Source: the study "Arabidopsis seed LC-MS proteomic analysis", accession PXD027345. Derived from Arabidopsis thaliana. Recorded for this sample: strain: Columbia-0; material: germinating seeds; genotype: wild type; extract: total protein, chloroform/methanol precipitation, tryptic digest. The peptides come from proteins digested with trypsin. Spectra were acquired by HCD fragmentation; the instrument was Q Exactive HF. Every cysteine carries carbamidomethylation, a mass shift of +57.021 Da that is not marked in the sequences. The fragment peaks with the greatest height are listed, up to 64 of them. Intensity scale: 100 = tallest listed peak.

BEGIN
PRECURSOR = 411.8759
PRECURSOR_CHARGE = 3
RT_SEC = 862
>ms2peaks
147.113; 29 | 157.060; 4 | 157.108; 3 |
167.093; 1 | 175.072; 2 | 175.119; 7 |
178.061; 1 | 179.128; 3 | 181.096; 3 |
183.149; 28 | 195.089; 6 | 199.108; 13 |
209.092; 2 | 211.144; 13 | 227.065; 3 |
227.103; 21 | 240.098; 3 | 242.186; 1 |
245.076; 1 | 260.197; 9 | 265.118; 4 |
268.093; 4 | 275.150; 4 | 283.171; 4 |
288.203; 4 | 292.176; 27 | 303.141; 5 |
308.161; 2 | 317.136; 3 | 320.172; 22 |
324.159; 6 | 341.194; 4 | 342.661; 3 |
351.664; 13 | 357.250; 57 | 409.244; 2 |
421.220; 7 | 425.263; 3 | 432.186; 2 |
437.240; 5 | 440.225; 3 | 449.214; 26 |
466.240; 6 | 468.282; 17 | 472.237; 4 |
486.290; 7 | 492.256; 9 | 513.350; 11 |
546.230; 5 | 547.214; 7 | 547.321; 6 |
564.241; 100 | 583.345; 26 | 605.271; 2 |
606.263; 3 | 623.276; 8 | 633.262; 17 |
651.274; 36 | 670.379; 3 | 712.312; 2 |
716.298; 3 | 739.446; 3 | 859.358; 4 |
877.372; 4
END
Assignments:
m/z 147.113: y1 +K
m/z 260.197: y2 +I
m/z 357.250: y3 +P
m/z 179.128: y3++
m/z 486.290: y4 +E
m/z 583.345: y5 +P
m/z 292.176: y5++
m/z 670.379: y6 +S
m/z 320.172: b2 +RY
m/z 449.214: b3 +E
m/z 564.241: b4 +D
m/z 651.274: b5 +S
m/z 877.372: b7 +PE
m/z 242.186: y2-H2O
m/z 468.282: y4-H2O
m/z 283.171: y5-H2O++
m/z 432.186: b3-NH3
m/z 546.230: b4-H2O
m/z 547.214: b4-NH3
m/z 633.262: b5-H2O
m/z 317.136: b5-H2O++
m/z 859.358: b7-H2O
m/z 421.220: a3
m/z 623.276: a5
m/z 183.149: internal PI-CO
m/z 199.108: internal PE-CO
m/z 209.092: internal PE-H2O
m/z 211.144: internal PI
m/z 227.065: internal ED-H2O
m/z 227.103: internal PE
m/z 245.076: internal ED
m/z 437.240: internal PEPI
Interpretation: RYEDSPEPIK, 99%
Modifications: none
Matched intensity: 79%
Bond coverage: 8 of 9
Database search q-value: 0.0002